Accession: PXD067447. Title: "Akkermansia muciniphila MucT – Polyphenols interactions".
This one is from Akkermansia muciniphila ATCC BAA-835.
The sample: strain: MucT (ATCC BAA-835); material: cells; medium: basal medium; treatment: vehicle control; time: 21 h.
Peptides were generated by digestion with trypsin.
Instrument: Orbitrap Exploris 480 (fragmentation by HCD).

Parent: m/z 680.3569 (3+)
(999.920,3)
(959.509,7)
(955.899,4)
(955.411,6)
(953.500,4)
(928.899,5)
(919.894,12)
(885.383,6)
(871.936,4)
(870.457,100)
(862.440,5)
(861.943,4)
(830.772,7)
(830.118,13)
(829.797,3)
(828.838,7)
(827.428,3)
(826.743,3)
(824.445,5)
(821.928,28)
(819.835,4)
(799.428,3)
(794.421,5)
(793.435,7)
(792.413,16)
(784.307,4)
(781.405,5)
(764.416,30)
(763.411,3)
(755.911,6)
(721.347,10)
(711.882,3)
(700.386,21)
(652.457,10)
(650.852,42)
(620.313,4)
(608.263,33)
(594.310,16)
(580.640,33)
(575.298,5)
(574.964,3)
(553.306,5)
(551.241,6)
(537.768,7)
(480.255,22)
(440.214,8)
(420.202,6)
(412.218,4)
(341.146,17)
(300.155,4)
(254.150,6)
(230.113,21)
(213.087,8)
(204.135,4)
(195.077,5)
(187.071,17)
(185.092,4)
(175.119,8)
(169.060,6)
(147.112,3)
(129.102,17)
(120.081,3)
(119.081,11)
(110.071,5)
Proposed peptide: EGIPDQVLIDSGLANRGER - 0.75; or EGLPDQVLIDSGLANRGER - 0.20
I/L variants: identical fragment masses.
Measured neutral mass: 2038.049 Da
Peak annotations, assuming the first: y(1) 175.119; y(9) 959.509; y(9)++ 480.255; y(10)++ 537.768; y(11)++ 594.310; y(12)++ 650.852; y(13)++ 700.386; y(14)++ 764.416; y(15)++ 821.928; y(16)++ 870.457; y(16)+++ 580.640; b(2) 187.071; b(3) 300.155; y(16)-NH3++ 861.943; b(2)-H2O 169.060; b(7)-H2O 721.347; int(PD-CO) 185.092; int(PD) 213.087; int(PDQ) 341.146; int(PDQV) 440.214; y(16)-NH3++ isotope 862.440